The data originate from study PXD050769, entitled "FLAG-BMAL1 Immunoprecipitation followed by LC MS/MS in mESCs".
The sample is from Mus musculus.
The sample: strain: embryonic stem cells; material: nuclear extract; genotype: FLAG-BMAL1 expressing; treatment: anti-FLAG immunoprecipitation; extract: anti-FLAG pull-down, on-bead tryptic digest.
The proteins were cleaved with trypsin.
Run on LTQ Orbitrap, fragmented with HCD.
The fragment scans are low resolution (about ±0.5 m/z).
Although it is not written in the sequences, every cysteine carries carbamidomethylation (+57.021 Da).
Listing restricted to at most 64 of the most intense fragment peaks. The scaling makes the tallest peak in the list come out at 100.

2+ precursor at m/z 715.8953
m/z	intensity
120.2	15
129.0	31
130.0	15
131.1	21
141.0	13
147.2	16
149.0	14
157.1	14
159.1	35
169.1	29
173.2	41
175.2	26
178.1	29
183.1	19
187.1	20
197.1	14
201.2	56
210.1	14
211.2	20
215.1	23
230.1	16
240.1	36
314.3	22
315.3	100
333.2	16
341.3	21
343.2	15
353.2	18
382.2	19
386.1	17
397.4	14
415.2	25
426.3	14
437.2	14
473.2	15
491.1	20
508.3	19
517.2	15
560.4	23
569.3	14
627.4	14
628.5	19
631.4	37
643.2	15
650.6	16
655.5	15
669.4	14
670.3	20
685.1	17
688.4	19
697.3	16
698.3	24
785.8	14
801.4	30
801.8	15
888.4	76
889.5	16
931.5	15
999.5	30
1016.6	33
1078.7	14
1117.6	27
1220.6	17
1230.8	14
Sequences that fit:
1) SLLTQSGLASSAPAK (prob. 99%)
Mass error: -1.1 ppm
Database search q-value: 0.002
From protein: Ribosomal L1 domain-containing protein 1 (Rsl1d1, Q8BVY0)
Position in protein: 311-325
Species: Mus musculus
Neutral mass: 1429.776 Da
Peptide ends: one end was not made by the enzyme
Fragment matches:
147.2 → y_1
315.3 → y_3
473.2 → y_5
560.4 → y_6
631.4 → y_7
801.4 → y_9
888.4 → y_10
1016.6 → y_11
1117.6 → y_12
1230.8 → y_13
201.2 → b_2
314.3 → b_3
415.2 → b_4
129.0 → y_1-H2O
999.5 → y_11-NH3
183.1 → b_2-H2O
397.4 → b_4-H2O
669.4 → b_7-H2O
670.3 → b_7-NH3
173.2 → a_2
889.5 → y_10 isotope